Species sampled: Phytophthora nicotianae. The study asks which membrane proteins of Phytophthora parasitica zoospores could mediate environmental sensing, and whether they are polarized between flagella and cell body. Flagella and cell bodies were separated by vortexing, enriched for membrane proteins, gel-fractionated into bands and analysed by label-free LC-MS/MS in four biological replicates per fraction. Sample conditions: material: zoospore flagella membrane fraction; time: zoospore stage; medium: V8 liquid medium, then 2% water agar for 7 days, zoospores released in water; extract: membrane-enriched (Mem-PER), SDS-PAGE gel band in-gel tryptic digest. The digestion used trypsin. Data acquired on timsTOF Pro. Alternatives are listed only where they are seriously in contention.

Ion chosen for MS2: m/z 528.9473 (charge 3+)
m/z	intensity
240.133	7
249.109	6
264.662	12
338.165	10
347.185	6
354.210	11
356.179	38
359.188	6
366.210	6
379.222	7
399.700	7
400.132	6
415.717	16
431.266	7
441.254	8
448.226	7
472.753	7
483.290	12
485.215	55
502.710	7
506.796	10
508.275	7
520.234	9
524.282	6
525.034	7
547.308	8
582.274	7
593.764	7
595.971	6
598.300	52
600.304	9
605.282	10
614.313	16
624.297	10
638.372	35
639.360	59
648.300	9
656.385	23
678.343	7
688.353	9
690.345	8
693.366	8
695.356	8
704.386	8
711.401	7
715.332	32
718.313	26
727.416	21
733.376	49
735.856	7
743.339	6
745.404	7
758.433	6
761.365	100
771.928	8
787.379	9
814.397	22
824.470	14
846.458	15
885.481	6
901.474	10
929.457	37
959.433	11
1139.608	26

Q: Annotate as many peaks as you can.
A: {"b6": 761.365, "y6-NH3": 639.360, "b4": 485.215, "b5": 598.300, "a6": 733.376, "b3": 356.179, "b8": 929.457, "y6": 656.385, "y7": 727.416, "y8": 824.470, "y5++": 264.662, "b3-H2O": 338.165, "y4": 431.266}

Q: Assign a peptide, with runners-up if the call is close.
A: {"AFHELYPAQPANVK": "99%"}

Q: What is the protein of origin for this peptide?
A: Uncharacterized protein (AM588_10006459, A0A0W8DLH8), residues 108 to 121; the same sequence is also encoded elsewhere (other genes: 4).

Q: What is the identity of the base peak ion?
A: The identity of the m/z 761.365 peak is b6: the first 6 residues (AFHELY), charge 1+.